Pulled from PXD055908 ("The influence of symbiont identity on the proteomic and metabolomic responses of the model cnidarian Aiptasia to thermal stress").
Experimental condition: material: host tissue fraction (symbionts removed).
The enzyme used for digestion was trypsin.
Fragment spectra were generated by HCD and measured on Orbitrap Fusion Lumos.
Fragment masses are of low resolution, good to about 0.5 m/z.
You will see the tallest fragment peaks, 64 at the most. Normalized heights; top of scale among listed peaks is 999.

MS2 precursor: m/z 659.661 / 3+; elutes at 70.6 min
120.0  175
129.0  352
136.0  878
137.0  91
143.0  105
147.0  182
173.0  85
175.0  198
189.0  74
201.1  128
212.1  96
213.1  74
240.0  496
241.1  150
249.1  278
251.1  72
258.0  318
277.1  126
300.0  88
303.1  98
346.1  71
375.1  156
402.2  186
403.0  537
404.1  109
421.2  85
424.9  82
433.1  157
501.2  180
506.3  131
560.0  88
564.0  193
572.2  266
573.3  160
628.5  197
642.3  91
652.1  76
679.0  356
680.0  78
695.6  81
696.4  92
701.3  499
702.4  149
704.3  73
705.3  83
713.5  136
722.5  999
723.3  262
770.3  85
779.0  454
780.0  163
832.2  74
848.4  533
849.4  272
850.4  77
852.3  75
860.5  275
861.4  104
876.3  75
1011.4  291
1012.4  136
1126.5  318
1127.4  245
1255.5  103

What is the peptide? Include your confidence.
{"EQYLSTEDYFEAVVKR": "99%"}

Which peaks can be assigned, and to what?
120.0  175 [imm(F)]
129.0  352 [?]
136.0  878 [imm(Y)]
137.0  91 [?]
143.0  105 [?]
147.0  182 [?]
173.0  85 [?]
175.0  198 [y1]
189.0  74 [?]
201.1  128 [?]
212.1  96 [?]
213.1  74 [?]
240.0  496 [b2-H2O]
241.1  150 [?]
249.1  278 [?]
251.1  72 [y4²⁺]
258.0  318 [b2]
277.1  126 [?]
300.0  88 [?]
303.1  98 [y2]
346.1  71 [?]
375.1  156 [?]
402.2  186 [y3]
403.0  537 [b3-H2O]
404.1  109 [?]
421.2  85 [b3]
424.9  82 [y7²⁺]
433.1  157 [?]
501.2  180 [y4]
506.3  131 [y8²⁺]
560.0  88 [?]
564.0  193 [y9²⁺]
572.2  266 [y5]
573.3  160 [?]
628.5  197 [y10²⁺]
642.3  91 [?]
652.1  76 [?]
679.0  356 [y11²⁺]
680.0  78 [?]
695.6  81 [?]
696.4  92 [?]
701.3  499 [y6]
702.4  149 [y6 M+1]
704.3  73 [b6-H2O]
705.3  83 [b6-NH3]
713.5  136 [y12-H2O²⁺]
722.5  999 [y12²⁺]
723.3  262 [?]
770.3  85 [?]
779.0  454 [y13²⁺]
780.0  163 [?]
832.2  74 [?]
848.4  533 [y7]
849.4  272 [y7 M+1]
850.4  77 [?]
852.3  75 [?]
860.5  275 [y14²⁺]
861.4  104 [?]
876.3  75 [?]
1011.4  291 [y8]
1012.4  136 [y8 M+1]
1126.5  318 [y9]
1127.4  245 [y9 M+1]
1255.5  103 [y10]

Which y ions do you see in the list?
y1, y2, y3, y4, y5, y6, y7, y8, y9, y10, y11, y12, y13 and y14.